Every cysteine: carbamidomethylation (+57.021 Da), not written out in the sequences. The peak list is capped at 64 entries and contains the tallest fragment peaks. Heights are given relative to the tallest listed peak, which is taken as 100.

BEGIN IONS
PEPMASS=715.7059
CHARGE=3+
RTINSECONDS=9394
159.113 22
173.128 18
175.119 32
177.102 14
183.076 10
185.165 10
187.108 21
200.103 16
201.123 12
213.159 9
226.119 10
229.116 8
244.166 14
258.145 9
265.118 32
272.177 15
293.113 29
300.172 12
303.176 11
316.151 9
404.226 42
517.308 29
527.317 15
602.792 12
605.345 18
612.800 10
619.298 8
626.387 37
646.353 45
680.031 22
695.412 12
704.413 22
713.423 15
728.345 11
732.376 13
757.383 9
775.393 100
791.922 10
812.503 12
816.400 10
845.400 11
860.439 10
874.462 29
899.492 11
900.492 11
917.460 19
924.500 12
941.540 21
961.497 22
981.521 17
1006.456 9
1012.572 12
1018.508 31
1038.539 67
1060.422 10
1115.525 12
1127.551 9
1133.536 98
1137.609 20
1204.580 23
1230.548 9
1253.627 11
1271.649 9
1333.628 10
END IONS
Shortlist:
#1 DKGLLVSVEAN[+0.9840]GSVEEITQR | 99%
PTMs: deamidation on N11
Chemical formula: C90H153N25O35
Neutral mass: 2144.096 Da
Order not shown by the fragments: D1-L5
Fragment ions:
  775.393 y6
  1133.536 y10
  646.353 y5
  404.226 y3
  626.387 b6
  175.119 y1
  1018.508 y9
  517.308 y4
  874.462 y7
  1204.580 y11
  961.497 y8
  159.113 int. VS-CO
  941.540 b9
  187.108 int. VS
  713.423 b7
  527.317 b5
  695.412 b7-H2O
  201.123 int. VE-CO
  924.500 b9-NH3
  1012.572 b10
  1115.525 y10-H2O
  602.792 y11++
  303.176 y2
  1253.627 b13-H2O
  226.119 b2-H2O
  1333.628 y12
  185.165 int. LV-CO
  316.151 int. SVE
  213.159 int. LV
  757.383 y6-H2O
  1271.649 b13
  229.116 int. VE

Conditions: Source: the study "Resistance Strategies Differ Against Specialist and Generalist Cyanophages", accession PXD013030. Recorded for this sample: organism: Synechococcus; treatment: uninfected. Enzymatic digestion was performed using trypsin. Acquired on Q Exactive with HCD.